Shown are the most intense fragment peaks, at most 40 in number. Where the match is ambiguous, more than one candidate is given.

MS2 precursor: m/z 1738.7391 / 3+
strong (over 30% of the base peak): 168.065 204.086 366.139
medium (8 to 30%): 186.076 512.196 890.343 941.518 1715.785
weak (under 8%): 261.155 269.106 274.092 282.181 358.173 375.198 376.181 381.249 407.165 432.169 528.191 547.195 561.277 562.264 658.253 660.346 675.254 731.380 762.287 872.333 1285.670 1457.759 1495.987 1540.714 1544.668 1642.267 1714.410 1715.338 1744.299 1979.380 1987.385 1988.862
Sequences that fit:
1. MHYDQSQPPYYN(HexNAc5Hex6Fuc1)VTAMNVPIAVWNGGK (90%)
Chemical formula: C221H337N41O99S2; Calculated mass: 5213.2038 Da; Bond coverage: 14 of 26; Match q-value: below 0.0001; Order not shown by the fragments: M1-H2, P8-V13, T14-A15, M16-V18, P19-I20, G25-K27
Annotated peaks: 261.155 -> y3, 375.198 -> y4, 561.277 -> y5, 660.346 -> y6, 731.380 -> y7, 941.518 -> y9, 1285.670 -> y12, 1457.759 -> y14, 269.106 -> b2, 432.169 -> b3, 547.195 -> b4, 675.254 -> b5, 762.287 -> b6, 890.343 -> b7, 358.173 -> y4-NH3, 872.333 -> b7-H2O, 168.065 -> ox HexNAc-2H2O, 186.076 -> ox HexNAc-H2O, 204.086 -> ox HexNAc, 366.139 -> ox HexHexNAc, 512.196 -> ox HexHexNAcFuc, 528.191 -> ox Hex2HexNAc, 1540.714 -> Y0++, 1642.267 -> Y1++, 282.181 -> internal PIA, 381.249 -> internal VPIA

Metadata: Digestion enzyme: trypsin. Frag. method: HCD.